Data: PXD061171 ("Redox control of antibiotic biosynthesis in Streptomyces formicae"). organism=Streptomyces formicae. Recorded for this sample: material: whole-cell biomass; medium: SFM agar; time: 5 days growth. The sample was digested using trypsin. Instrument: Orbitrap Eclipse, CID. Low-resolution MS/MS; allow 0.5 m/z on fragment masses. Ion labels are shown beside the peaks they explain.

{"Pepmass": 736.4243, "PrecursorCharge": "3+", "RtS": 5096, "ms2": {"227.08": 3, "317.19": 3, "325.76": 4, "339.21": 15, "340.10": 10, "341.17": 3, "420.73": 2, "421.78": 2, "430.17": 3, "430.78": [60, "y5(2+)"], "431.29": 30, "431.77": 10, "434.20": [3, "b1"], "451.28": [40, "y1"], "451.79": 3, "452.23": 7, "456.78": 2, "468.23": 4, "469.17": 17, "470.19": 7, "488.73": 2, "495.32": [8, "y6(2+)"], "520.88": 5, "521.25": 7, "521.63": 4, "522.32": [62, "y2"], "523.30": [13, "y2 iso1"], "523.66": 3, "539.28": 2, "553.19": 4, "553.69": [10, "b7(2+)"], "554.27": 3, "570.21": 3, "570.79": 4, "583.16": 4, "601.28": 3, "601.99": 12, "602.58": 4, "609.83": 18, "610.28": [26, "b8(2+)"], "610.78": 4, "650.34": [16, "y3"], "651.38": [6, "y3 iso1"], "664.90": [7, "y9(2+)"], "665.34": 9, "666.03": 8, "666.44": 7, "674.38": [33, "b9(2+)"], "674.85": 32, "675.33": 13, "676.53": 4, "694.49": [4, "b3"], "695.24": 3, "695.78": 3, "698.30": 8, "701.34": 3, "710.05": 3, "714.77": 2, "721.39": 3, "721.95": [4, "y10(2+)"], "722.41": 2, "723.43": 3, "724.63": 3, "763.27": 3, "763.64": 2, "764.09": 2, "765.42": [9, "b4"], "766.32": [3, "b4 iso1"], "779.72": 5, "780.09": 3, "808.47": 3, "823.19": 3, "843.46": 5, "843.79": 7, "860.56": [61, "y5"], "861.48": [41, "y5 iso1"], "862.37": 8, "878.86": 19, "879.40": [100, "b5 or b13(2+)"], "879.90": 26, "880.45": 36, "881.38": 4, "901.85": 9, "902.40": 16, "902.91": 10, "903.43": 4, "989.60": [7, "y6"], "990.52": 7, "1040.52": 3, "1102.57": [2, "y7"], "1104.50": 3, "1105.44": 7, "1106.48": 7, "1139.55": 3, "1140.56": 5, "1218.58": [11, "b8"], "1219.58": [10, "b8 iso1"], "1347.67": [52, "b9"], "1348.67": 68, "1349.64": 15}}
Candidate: (tmtpro)-EFLANPELEPLQAK(tmtpro)
ID confidence: 0.99
Alternative assignments: n/a
Modifications: a TMTpro tag on the N-terminus and a TMTpro tag on K14 | Calculated mass: 2206.2495 Da | Precursor mass error: +0.7 ppm | Intensity explained: 50% | Backbone bonds with an ion: 10 of 13 | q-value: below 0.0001 | Taxon: Streptomyces formicae